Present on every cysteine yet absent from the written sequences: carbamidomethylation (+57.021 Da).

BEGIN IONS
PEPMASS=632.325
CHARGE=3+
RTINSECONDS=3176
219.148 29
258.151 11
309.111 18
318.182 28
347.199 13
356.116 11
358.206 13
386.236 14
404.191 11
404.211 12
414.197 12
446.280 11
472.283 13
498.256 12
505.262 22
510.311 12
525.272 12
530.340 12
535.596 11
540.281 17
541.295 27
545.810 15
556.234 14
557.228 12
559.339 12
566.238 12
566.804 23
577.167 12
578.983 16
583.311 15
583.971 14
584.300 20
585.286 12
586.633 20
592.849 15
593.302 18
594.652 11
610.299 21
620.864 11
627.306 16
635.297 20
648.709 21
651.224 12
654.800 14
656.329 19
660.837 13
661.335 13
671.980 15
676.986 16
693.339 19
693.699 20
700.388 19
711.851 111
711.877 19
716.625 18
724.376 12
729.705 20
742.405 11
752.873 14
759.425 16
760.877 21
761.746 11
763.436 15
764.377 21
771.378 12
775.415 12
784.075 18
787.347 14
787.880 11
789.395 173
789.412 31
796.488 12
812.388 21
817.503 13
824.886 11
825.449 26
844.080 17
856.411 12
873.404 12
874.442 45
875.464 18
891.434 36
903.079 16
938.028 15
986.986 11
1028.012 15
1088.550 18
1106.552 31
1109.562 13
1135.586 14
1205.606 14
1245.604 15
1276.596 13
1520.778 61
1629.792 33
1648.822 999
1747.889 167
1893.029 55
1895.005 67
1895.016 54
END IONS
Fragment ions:
1648.822	y16
789.395	y15++
1747.889	y17
1520.778	y14
874.442	y17++
891.434	y8
1106.552	y10
789.412	b8
219.148	a2
318.182	b3
760.877	y14++
1088.550	y10-H2O
1205.606	y11
661.335	b13++
660.837	y12++
404.211	y3
873.404	y8-H2O
Putative peptide: FVAGVTDVSKEMGGIQEK - confident
Formula: C82H135N21O28S; Calculated mass: 1893.9506 Da; Matched intensity: 53%; Cleavages seen: 10 of 17; From protein: PorT family protein (D1632_11095, A0A3M7LBI4); Organism: Chryseobacterium nematophagum; Order not fixed by the main ion series: V5-T6, S9-K10, E11-G13, G14-I15, Q16-K18

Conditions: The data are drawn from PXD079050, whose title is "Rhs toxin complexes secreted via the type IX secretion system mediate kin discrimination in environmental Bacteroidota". The analysed material came from Chryseobacterium nematophagum. Experimental condition: material: culture supernatant (secreted proteins); time: overnight culture; extract: TCA precipitation. The digestion used trypsin. Instrument | timsTOF HT.